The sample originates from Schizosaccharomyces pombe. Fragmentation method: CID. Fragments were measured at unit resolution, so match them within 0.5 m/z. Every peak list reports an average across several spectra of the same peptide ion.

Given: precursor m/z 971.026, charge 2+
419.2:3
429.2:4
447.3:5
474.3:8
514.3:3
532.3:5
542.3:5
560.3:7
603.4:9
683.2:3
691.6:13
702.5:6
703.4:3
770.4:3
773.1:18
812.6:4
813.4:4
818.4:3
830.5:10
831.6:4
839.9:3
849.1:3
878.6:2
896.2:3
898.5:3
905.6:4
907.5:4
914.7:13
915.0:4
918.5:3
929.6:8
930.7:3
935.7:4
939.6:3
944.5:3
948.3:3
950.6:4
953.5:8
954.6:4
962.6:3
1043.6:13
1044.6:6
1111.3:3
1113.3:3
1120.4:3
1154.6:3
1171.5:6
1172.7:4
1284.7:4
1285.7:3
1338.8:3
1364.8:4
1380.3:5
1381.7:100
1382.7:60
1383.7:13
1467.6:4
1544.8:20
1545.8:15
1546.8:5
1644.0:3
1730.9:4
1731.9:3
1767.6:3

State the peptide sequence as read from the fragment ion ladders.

The neutral mass is 1940.037 Da for the 2+ precursor at m/z 971.026.

Stepping through the y ions from the C-terminus, beginning from water plus a proton (19.018):
y? 474.3: +455.3 = unidentified residues
y? 603.4: +129.1 = E
y? 702.5: +99.1 = V
y? 830.5: +128.0 = K/Q
y? 929.6: +99.1 = V
y? 1043.6: +114.0 = N
y? 1284.7: +241.1 = tentatively K/Q + L/I, order unknown
y? 1381.7: +97.0 = P
y? 1544.8: +163.1 = Y
y? 1644.0: +99.2 = V
y? 1730.9: +86.9 = S
The last y ion falls 210.1 short of MH+, which corresponds to tentatively L/I + P, order unknown

b series, N-terminal residue first, counted from a proton (1.007):
b? 560.3: +559.3 = unidentified residues
b? 770.4: +210.1 = tentatively L/I + P, order unknown
b? 898.5: +128.1 = K/Q
b? 1338.8: +440.3 = unidentified residues

Across the two ladders, b 770.4 to the complement of y 1284.7: 113.0 = L/I

These steps get as far as [210.1 Da]SVYPL(K/Q)NV(K/Q)VE[455.3 Da], leaving the gaps open. Leu and Ile weigh the same, so both are written L.

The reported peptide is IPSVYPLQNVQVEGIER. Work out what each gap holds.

- IP: calculated 210.137, observed 210.1
- GIER: calculated 455.249, observed 455.3
Calculated mass 1940.037 Da; observed 1940.037 Da.

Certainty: 99%
Ion assignments:
| m/z | ion |
|---|---|
| 474.3 | y(4) |
| 532.3 | a(5) |
| 542.3 | b(5)-H2O |
| 560.3 | b(5) |
| 603.4 | y(5) |
| 691.6 | y(12)++ |
| 702.5 | y(6) |
| 703.4 | y(6) 13C |
| 770.4 | b(7) |
| 773.1 | y(13)++ |
| 813.4 | y(7)-NH3 |
| 830.5 | y(7) |
| 831.6 | y(7) 13C |
| 898.5 | b(8) |
| 914.7 | y(16)++ |
| 929.6 | y(8) |
| 930.7 | y(8) 13C |
| 1043.6 | y(9) |
| 1044.6 | y(9) 13C |
| 1154.6 | y(10)-NH3 |
| 1284.7 | y(11) |
| 1285.7 | y(11) 13C |
| 1338.8 | b(12) |
| 1364.8 | y(12)-NH3 |
| 1381.7 | y(12) |
| 1382.7 | y(12) 13C |
| 1544.8 | y(13) |
| 1545.8 | y(13) 13C |
| 1644.0 | y(14) |
| 1730.9 | y(15) |
| 1731.9 | y(15) 13C |